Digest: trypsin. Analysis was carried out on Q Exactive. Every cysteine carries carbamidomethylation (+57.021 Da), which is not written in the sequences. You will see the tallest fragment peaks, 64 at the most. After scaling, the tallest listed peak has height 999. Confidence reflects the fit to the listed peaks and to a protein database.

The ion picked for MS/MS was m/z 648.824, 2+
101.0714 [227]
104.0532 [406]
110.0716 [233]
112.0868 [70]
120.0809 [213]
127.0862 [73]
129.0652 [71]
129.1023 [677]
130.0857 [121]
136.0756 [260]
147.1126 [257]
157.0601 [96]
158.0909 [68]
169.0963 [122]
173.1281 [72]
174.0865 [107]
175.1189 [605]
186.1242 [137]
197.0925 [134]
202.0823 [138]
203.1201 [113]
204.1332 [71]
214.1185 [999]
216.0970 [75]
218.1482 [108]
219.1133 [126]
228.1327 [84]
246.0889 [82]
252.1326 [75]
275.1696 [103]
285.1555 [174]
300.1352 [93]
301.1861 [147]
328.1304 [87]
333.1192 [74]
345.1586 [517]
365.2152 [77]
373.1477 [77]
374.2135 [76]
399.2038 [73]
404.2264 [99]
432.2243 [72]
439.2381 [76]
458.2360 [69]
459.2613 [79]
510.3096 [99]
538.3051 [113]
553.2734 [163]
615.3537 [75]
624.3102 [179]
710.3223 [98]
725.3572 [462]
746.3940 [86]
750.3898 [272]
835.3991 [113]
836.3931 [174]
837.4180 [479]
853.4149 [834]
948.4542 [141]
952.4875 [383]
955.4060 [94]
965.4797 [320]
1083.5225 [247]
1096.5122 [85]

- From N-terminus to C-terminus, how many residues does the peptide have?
  11 residues long.

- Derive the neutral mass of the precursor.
  Neutral mass: 1295.633 Da; formula: (m/z − 1.00728) × 2.

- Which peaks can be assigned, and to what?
  175.1189 [y1], 553.2734 [y4], 624.3102 [y5], 725.3572 [y6], 853.4149 [y7], 952.4875 [y8], 1083.5225 [y9], 214.1185 [b2], 345.1586 [b3], 158.0909 [y1-NH3], 835.3991 [y7-H2O], 836.3931 [y7-NH3], 197.0925 [b2-NH3], 328.1304 [b3-NH3], 186.1242 [a2], 216.0970 [internal SQ], 228.1327 [internal VQ], 246.0889 [internal NM], 101.0714 [imm(Q)], 104.0532 [imm(M)], 112.0868 [imm(R-NH3)], 136.0756 [imm(Y)]

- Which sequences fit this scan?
  VNMVQTASQYR (99%)

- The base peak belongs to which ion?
  The peak at m/z 214.1185 is b2: the first 2 residues (VN), charge 1+.